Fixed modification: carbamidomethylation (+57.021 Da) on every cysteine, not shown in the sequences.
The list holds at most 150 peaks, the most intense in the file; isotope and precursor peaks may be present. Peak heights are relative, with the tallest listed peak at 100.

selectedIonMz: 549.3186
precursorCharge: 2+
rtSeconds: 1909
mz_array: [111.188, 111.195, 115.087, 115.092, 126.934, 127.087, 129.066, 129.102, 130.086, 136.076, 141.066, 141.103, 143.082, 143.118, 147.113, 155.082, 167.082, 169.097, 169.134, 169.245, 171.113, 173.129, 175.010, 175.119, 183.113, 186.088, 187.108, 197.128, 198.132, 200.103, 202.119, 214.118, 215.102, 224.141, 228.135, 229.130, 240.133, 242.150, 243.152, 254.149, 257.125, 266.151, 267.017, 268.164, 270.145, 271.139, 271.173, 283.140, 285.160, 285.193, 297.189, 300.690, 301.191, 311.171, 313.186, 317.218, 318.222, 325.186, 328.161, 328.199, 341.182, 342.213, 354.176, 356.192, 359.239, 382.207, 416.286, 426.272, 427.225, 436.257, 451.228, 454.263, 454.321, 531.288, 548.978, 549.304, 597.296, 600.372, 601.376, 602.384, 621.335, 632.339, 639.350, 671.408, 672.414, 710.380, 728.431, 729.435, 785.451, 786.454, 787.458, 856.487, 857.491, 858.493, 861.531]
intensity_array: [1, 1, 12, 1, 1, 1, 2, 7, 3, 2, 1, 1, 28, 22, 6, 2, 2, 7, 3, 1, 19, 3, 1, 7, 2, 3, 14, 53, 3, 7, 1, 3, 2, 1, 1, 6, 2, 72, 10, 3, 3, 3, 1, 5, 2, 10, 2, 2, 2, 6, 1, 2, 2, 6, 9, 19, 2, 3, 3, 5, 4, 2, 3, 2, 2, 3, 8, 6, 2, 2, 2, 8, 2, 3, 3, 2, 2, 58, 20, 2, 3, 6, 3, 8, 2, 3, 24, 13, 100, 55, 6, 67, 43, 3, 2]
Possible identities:
* AAVAGGAPSVGIK, very high
Modified residues: none
Molecular formula: C48H84N14O15
Calculated monoisotopic mass: 1096.6241 Da
Intensity explained: 77%
Source protein: Proteasome subunit alpha type-2 (PSMA2, P25787)
Organism: Homo sapiens
Stretches of unproven order: P8-S9, G11-I12
Peak annotations: a2 at 115.087; int(AG) at 129.066; y1-H2O at 129.102; y1-NH3 at 130.086; int(AP-CO) at 141.103; b2 at 143.082; int(AV-CO) at 143.118; y1 at 147.113; int(AP) at 169.097; int(AV) at 171.113; int(AGG) at 186.088; int(SV) at 187.108; b3-H2O at 224.141; int(VAG) at 228.135; b3 at 242.150; b3 isotope at 243.152; int(AGGA) at 257.125; int(GGAP) at 283.140; a4 at 285.193; y6 2+ at 300.690; b4 at 313.186; y3 at 317.218; y3 isotope at 318.222; int(PSVG) at 341.182; y4 at 416.286; b6 at 427.225; int(PSVGI) at 454.263; y6 at 600.372; y6 isotope at 601.376; y6 2nd isotope at 602.384; y7 at 671.408; y7 isotope at 672.414; y8 at 728.431; y8 isotope at 729.435; y9 at 785.451; y9 isotope at 786.454; y9 2nd isotope at 787.458; y10 at 856.487; y10 isotope at 857.491; y10 2nd isotope at 858.493

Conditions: The sample was taken from Homo sapiens. How were the ions fragmented? By HCD.